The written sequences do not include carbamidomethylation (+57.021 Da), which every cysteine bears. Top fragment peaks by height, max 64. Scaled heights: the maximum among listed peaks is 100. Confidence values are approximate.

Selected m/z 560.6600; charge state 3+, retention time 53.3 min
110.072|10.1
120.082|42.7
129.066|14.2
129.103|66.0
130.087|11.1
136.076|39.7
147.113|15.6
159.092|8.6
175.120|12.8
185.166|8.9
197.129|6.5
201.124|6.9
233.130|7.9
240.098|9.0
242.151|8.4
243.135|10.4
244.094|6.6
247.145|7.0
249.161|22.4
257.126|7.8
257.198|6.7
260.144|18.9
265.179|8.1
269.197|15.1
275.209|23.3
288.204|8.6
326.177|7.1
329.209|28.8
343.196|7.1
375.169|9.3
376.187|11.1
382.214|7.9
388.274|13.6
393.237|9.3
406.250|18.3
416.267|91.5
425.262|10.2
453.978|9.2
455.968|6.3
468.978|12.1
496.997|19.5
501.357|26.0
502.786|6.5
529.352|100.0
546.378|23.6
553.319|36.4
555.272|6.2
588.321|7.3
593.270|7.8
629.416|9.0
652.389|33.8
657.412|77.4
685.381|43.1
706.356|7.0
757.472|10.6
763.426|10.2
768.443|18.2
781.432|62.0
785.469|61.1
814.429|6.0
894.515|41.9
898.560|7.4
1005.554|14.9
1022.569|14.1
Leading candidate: (+42.01)-KVFLQQLEVFMKK, 0.95
Calculated mass: 1678.9480 Da | Backbone bonds with an ion: 8 of 12 | Source protein: Betaine--homocysteine S-methyltransferase 1 (BHMT, Q93088) | Position in protein: 139-151 | Taxon: Homo sapiens | Residues the ladder does not order: K1-Q5
Peak assignments: 120.082 immonium F, 129.103 y1-H2O, 130.087 y1-NH3, 147.113 y1, 257.198 y2-H2O, 275.209 y2, 376.187 int(EVF), 382.214 y6-H2O^2, 406.250 y3, 502.786 y8-H2O^2, 553.319 y4, 652.389 y5, 763.426 y6-H2O, 768.443 b6-H2O, 781.432 y6, 894.515 y7, 1005.554 y8-NH3, 1022.569 y8

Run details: The sample was obtained from Homo sapiens. Digestion was done with trypsin. Fragmentation method: HCD.